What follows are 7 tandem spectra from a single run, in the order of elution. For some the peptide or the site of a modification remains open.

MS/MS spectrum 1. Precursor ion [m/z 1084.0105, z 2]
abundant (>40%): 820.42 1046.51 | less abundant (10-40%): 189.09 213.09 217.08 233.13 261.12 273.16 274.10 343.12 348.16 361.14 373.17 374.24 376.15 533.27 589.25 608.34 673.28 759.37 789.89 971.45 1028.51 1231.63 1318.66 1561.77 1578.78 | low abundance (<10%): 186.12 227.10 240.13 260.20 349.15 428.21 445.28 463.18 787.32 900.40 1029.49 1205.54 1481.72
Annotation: 260.20 y2 | 374.24 y3 | 445.28 y4 | 608.34 y5 | 820.42 y7 | 1046.51 y9 | 1231.63 y11 | 1318.66 y12 | 1481.72 y13 | 1578.78 y14 | 789.89 y14^2 | 217.08 b2 | 274.10 b3 | 361.14 b4 | 589.25 b6 | 1028.51 y9-18 | 1029.49 y9-17 | 343.12 b4-18 | 189.09 a2 | 186.12 int(GK) | 213.09 int(DP) | 227.10 int(PE) | 233.13 int(PY-28) | 261.12 int(PY) | 273.16 int(SGK) | 348.16 int(PYS) | 349.15 int(YAN) | 373.17 int(GSID) | 376.15 int(DPY) | 463.18 int(DPYS) | 533.27 int(PYSGK) | 673.28 int(PEPDYA)
Best match: SEGSIDPYSGKPEPDYANLK (confidence 0.99)
Formula: C95H143N23O35; Monoisotopic mass: 2166.0117 Da; Precursor neutral mass: 2166.006 Da; Specificity: one end was not made by the enzyme

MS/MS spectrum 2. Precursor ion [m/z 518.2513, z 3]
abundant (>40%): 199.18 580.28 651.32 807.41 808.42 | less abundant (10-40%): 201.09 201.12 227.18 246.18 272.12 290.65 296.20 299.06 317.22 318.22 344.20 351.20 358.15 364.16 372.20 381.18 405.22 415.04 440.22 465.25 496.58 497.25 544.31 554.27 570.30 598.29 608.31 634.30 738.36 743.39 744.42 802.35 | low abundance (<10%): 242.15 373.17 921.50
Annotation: 351.20 y3 | 465.25 y4 | 651.32 y5 | 807.41 y7 | 440.22 b4 | 497.25 b5 | 598.29 b6 | 373.17 b7^2 | 802.35 b8 | 634.30 y5-17 | 580.28 b6-18 | 290.65 b6-18^2 | 364.16 b7-18^2 | 738.36 b8-64 | 570.30 a6 | 496.58 p-64^3 | 358.15 int(WNG) | 808.42 y7 iso1
Best match: RPGEGTM(+15.99)GVWNGFK isolated at M+1 (confidence 0.99)
Formula: C68H102N20O20S; Monoisotopic mass: 1550.7300 Da; Precursor neutral mass: 1551.732 Da (M+1 peak)

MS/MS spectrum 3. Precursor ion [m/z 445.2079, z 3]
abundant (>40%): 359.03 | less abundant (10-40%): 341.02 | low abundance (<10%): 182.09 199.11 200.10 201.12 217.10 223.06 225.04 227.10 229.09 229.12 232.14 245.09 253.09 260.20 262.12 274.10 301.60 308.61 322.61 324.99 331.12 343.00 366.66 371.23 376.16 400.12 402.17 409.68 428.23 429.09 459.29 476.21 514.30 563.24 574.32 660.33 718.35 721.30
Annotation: 260.20 y2 | 459.29 y4 | 262.12 b2 | 376.16 b3 | 371.23 y3-17 | 245.09 b2-17
Best match: FNNFNVDAQLK with an aluminium ion in place of three protons (+23.958 Da); the site is not settled (confidence 0.40)
Precursor neutral mass: 1332.602 Da

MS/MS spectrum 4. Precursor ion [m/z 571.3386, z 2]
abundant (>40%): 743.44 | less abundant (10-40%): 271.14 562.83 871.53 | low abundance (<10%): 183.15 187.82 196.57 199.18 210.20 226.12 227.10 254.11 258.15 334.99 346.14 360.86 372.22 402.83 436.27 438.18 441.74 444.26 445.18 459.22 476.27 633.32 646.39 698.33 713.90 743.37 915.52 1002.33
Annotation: 646.39 y6 | 743.44 y7 | 372.22 y7^2 | 871.53 y8 | 436.27 y8^2 | 271.14 b3 | 254.11 b3-17 | 562.83 p-17^2
Best match: NGVKPSIATVR (confidence 0.70)
Precursor neutral mass: 1140.663 Da

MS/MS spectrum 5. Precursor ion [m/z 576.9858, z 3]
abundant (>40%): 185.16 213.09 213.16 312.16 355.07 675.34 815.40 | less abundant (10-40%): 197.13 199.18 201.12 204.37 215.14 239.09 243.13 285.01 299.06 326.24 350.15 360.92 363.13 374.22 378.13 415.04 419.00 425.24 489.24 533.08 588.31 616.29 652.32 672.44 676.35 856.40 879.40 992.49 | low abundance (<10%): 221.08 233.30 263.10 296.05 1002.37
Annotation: 374.22 y3 | 489.24 y4 | 588.31 y5 | 675.34 y6 | 879.40 y8 | 992.49 y9 | 652.32 y12^2 | 213.16 b2 | 326.24 b3 | 815.40 y8-64 | 185.16 a2 | 312.16 int(VPD) | 425.24 int(IVPD)
Best match: LVIVPDVLGM(+15.99)SVDQAR isolated at M+1 (confidence 0.99)
Formula: C75H130N20O24S; Monoisotopic mass: 1726.9288 Da; Precursor neutral mass: 1727.936 Da (M+1 peak)

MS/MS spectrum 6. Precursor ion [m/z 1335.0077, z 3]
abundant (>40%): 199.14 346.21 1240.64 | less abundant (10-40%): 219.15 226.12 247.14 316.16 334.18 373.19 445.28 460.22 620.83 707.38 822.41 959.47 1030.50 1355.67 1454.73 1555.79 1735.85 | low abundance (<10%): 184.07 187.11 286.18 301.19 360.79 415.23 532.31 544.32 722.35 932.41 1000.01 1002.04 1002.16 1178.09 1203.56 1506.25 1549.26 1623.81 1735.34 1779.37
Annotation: 544.32 y5 | 707.38 y6 | 822.41 y7 | 959.47 y8 | 1030.50 y9 | 1240.64 y11 | 620.83 y11^2 | 1355.67 y12 | 1454.73 y13 | 1555.79 y14 | 1549.26 y31^2 | 1735.34 y34^2 | 199.14 b2 | 346.21 b3 | 445.28 b4 | 532.31 b5 | 187.11 int(VS) | 219.15 int(VF-28) | 226.12 int(PQ) | 247.14 int(VF) | 316.16 int(FVS-18) | 334.18 int(FVS) | 373.19 int(PQF) | 460.22 int(SPQF) | 1735.85 y34^2 iso1
Best match: VVFVSPQFSSAQADAIAGDIGGQTVTVDPLAHDYAANLR isolated at M+2 (confidence 0.55); or VVFVSPQFSSAQADAIAGDIGGQ(+0.98)TVTVDPLAHDYAANLR isolated at M+1 (confidence 0.30); or VVFVSPQ(+0.98)FSSAQADAIAGDIGGQTVTVDPLAHDYAANLR isolated at M+1 (confidence 0.05)
Either deamidation, or the instrument picked a heavier isotope.
Precursor neutral mass: 4002.001 Da (M+2 peak)

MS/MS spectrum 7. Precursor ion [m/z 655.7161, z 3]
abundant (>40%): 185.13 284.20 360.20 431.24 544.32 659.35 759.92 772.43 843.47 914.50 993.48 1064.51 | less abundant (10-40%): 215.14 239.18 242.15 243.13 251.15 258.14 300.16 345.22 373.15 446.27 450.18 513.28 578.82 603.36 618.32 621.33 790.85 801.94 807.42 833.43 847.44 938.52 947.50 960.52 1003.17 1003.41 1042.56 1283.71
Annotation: 360.20 y4 | 431.24 y5 | 544.32 y6 | 659.35 y7 | 772.43 y8 | 843.47 y9 | 914.50 y10 | 1042.56 y11 | 1283.71 y14 | 185.13 b2 | 284.20 b3 | 242.15 int(IQ) | 300.16 int(ALD)
Best match: ALVIGGGIAGIQAALDIAGAGR isolated at M+1 (confidence 0.99)
Formula: C86H150N26O26; Monoisotopic mass: 1963.1215 Da; Precursor neutral mass: 1964.126 Da (M+1 peak)

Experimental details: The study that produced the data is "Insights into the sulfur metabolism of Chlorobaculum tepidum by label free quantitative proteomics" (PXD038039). The specimen is from Chlorobaculum tepidum TLS. Digestion was done with trypsin. Note that fragmentation was by HCD.